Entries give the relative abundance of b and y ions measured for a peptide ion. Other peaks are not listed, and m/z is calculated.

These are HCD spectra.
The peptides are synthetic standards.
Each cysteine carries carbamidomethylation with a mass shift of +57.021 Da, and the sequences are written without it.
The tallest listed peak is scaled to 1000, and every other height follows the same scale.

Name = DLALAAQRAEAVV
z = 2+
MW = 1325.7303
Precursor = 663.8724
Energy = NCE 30
> 118.086;120 <y1>
> 217.155;240 <y2>
> 229.118;590 <b2>
> 288.192;40 <y3>
> 300.155;1000 <b3>
> 413.239;260 <b4>
> 420.240;40 <b8 2+>
> 455.759;90 <b9 2+>
> 484.277;160 <b5>
> 520.280;170 <b10 2+>
> 555.314;100 <b6>
> 555.799;80 <b11 2+>
> 644.373;80 <y6>
> 772.431;140 <y7>
> 839.473;70 <b8>
> 843.468;500 <y8>
> 910.510;120 <b9>
> 914.505;750 <y9>
> 1027.589;260 <y10>
> 1039.553;290 <b10>
> 1098.627;110 <y11>
> 1110.590;760 <b11>
> 1209.659;90 <b12>

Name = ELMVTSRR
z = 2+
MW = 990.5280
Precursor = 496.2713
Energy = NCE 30
> 175.119;667 <y1>
> 243.134;667 <b2>
> 374.174;167 <b3>
> 375.208;500 <y6 2+>
> 431.750;1000 <y7 2+>
> 519.300;333 <y4>
> 618.368;333 <y5>
> 749.409;333 <y6>
> 817.424;333 <b7>

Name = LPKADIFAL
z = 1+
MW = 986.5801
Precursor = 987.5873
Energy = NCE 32
> 211.144;160 <b2>
> 339.239;220 <b3>
> 410.276;380 <b4>
> 525.303;1000 <b5>
> 638.387;930 <b6>
> 777.451;140 <y7>
> 785.456;600 <b7>
> 856.493;580 <b8>
> 874.503;250 <y8>

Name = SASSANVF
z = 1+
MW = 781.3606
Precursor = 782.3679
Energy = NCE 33
> 159.076;440 <b2>
> 246.108;370 <b3>
> 333.140;160 <b4>
> 404.178;270 <b5>
> 518.221;560 <b6>
> 617.289;1000 <b7>

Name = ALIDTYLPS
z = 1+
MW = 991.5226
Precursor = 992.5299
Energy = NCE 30
> 185.128;400 <b2>
> 203.103;720 <y2>
> 298.213;270 <b3>
> 316.187;190 <y3>
> 413.239;410 <b4>
> 514.287;590 <b5>
> 677.350;1000 <b6>
> 790.435;170 <b7>

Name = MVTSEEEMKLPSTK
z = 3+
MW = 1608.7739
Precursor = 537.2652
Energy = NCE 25
> 147.113;10 <y1>
> 231.116;140 <b2>
> 332.164;10 <b3>
> 402.736;10 <y7 2+>
> 432.245;60 <y4>
> 531.779;20 <y9 2+>
> 545.329;20 <y5>
> 596.300;30 <y10 2+>
> 639.816;110 <y11 2+>
> 673.424;10 <y6>
> 690.340;1000 <y12 2+>
> 739.874;210 <y13 2+>
> 804.465;10 <y7>
> 933.507;10 <y8>

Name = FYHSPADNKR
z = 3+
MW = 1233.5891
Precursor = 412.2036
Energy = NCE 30
> 152.111;10 <y2 2+>
> 175.119;390 <y1>
> 209.132;1000 <y3 2+>
> 266.646;70 <y4 2+>
> 268.119;50 <b4 2+>
> 302.164;40 <y5 2+>
> 303.214;260 <y2>
> 311.139;70 <b2>
> 316.645;60 <b5 2+>
> 350.690;480 <y6 2+>
> 352.164;20 <b6 2+>
> 394.206;610 <y7 2+>
> 409.677;20 <b7 2+>
> 417.257;460 <y3>
> 448.198;310 <b3>
> 462.736;780 <y8 2+>
> 532.284;440 <y4>
> 535.230;200 <b4>
> 544.268;160 <y9 2+>
> 603.321;300 <y5>
> 632.283;10 <b5>
> 700.374;940 <y6>
> 703.320;20 <b6>
> 787.406;470 <y7>
> 818.347;40 <b7>

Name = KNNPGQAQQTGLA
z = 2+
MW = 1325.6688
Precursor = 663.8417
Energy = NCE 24
> 203.139;310 <y2>
> 260.160;240 <y3>
> 357.188;820 <b3>
> 562.776;590 <b11 2+>
> 619.318;1000 <b12 2+>
> 639.321;460 <b6>
> 710.358;370 <b7>
> 838.417;520 <b8>
> 966.475;350 <b9>
> 970.495;510 <y10>
> 1067.523;260 <b10>
> 1124.544;410 <b11>

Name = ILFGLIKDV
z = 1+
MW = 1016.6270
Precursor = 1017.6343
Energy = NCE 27
> 227.175;50 <b2>
> 361.208;320 <y3>
> 431.265;550 <b4>
> 474.292;260 <y4>
> 544.349;1000 <b5>
> 587.376;80 <y5>
> 644.398;230 <y6>
> 657.433;550 <b6>
> 785.528;150 <b7>
> 791.466;280 <y7>
> 900.555;670 <b8>
> 904.550;30 <y8>

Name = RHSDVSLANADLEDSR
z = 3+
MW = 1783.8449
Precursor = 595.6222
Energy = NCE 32
> 175.119;165 <y1>
> 248.617;186 <b4 2+>
> 262.151;1000 <y2>
> 294.167;72 <b2>
> 298.151;113 <b5 2+>
> 310.156;31 <y5 2+>
> 341.667;464 <b6 2+>
> 377.178;289 <y3>
> 398.209;351 <b7 2+>
> 433.728;340 <b8 2+>
> 490.749;268 <b9 2+>
> 496.226;392 <b4>
> 506.221;505 <y4>
> 526.268;227 <b10 2+>
> 583.781;72 <b11 2+>
> 595.295;649 <b5>
> 619.305;742 <y5>
> 682.327;928 <b6>
> 734.332;887 <y6>
> 795.411;516 <b7>
> 805.369;464 <y7>
> 866.448;423 <b8>
> 919.412;649 <y8>
> 980.491;124 <b9>
> 990.449;299 <y9>
> 1103.533;31 <y10>
> 1166.555;52 <b11>

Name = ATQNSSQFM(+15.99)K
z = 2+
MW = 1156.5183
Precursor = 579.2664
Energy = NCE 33
> 147.113;390 <y1>
> 173.092;280 <b2>
> 294.148;220 <y2>
> 441.217;430 <y3>
> 569.275;150 <y4>
> 656.307;390 <y5>
> 743.339;530 <y6>
> 857.382;1000 <y7>
> 985.441;200 <y8>